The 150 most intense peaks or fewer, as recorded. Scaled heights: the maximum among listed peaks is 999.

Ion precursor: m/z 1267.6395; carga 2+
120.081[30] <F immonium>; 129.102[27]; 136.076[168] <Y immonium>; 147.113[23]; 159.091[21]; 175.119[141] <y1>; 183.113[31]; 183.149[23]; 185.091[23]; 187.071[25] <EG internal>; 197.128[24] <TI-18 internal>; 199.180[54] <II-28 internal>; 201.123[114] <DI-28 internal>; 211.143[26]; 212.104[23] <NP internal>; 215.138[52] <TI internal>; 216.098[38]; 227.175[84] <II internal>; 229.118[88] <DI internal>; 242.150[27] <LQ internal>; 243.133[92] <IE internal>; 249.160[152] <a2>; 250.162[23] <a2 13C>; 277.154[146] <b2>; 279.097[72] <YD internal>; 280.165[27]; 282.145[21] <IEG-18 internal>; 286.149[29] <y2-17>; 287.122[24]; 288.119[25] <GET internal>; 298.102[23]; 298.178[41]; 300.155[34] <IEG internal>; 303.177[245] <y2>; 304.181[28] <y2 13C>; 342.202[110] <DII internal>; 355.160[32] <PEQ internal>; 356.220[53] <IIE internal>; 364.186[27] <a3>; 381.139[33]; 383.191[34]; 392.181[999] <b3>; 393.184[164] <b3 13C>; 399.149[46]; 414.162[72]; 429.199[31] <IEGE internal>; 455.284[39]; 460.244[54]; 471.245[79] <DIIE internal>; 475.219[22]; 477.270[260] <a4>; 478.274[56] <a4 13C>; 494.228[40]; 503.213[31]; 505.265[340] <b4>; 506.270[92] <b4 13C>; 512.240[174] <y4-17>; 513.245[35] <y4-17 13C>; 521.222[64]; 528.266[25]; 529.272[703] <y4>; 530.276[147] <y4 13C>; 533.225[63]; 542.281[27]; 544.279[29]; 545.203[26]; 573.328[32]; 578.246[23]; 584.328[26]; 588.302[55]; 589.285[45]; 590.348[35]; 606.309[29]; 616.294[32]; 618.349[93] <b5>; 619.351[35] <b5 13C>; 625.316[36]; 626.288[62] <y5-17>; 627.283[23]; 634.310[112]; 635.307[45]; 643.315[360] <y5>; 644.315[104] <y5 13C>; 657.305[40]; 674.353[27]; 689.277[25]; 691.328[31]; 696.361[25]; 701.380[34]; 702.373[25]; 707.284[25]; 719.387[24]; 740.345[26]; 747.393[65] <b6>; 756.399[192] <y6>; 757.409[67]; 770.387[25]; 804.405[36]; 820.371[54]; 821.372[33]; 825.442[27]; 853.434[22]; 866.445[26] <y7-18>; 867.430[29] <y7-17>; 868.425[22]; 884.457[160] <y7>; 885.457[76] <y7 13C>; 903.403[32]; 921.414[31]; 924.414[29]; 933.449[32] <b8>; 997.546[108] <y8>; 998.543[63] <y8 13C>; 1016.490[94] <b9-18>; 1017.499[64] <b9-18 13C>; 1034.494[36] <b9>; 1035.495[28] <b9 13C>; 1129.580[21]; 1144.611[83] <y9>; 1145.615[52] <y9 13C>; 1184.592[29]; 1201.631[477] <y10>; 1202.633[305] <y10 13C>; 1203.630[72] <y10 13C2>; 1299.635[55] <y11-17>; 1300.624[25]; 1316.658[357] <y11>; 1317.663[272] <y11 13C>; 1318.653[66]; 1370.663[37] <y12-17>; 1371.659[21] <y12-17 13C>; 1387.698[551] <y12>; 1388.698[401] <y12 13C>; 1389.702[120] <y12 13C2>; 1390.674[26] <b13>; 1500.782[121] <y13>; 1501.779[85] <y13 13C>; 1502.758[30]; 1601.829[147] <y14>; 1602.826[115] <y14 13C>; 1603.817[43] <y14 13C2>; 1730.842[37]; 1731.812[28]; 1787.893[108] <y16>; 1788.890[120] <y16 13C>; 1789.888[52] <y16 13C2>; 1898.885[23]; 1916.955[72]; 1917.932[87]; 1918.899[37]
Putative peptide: LYDIIEGETIAN[Deamidated]GFLQLNPEQR
ID confidence: 99%
Formula: C113H176N28O38
Mass error: -2.2 ppm
Intensity explained: 80%
Measured neutral mass: 2533.264 Da
Residues whose order the peaks leave open: L1-Y2, G7-E8, P19-E20

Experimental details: Taxonomy: Drosophila melanogaster. Protease: trypsin. The instrument was Q Exactive, and the fragmentation method was HCD.